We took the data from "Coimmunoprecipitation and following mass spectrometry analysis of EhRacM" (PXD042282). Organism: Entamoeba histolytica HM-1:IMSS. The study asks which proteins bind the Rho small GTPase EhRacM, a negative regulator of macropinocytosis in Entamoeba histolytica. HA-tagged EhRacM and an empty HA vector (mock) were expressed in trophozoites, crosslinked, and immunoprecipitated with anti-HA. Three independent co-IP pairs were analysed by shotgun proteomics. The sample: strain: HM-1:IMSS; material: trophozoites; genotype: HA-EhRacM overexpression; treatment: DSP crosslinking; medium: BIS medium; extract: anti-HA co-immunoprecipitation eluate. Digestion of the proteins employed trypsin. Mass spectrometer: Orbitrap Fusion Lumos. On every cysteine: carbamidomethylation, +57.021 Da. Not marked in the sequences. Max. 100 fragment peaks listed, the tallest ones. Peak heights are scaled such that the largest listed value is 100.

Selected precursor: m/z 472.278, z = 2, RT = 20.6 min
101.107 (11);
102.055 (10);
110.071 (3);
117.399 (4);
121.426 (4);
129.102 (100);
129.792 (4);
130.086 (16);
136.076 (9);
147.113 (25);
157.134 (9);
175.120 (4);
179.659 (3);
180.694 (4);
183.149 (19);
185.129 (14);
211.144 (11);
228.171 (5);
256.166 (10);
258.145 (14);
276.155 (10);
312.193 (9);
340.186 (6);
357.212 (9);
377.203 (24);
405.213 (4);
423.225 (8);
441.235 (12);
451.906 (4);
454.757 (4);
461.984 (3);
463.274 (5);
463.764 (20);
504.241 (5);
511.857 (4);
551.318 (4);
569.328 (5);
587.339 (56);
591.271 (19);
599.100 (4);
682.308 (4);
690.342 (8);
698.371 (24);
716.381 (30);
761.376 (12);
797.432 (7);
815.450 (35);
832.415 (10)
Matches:
1) KVEPITEK (prob. 0.99)
Modified residues: none | Explained intensity: 71% | Cleavages seen: 6 of 7 | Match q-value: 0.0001 | Neutral mass: 942.541 Da | Stretches of unproven order: P4-I5
Fragment ions: 147.113 y1, 276.155 y2, 377.203 y3, 587.339 y5, 716.381 y6, 815.450 y7, 228.171 b2, 357.212 b3, 797.432 b7, 129.102 y1-18, 130.086 y1-17, 258.145 y2-18, 569.328 y5-18, 698.371 y6-18, 211.144 b2-17, 340.186 b3-17, 101.107 a1, 463.274 p-18^2+, 463.764 p-17^2+, 312.193 internal PIT, 441.235 internal EPIT, 102.055 Imm-E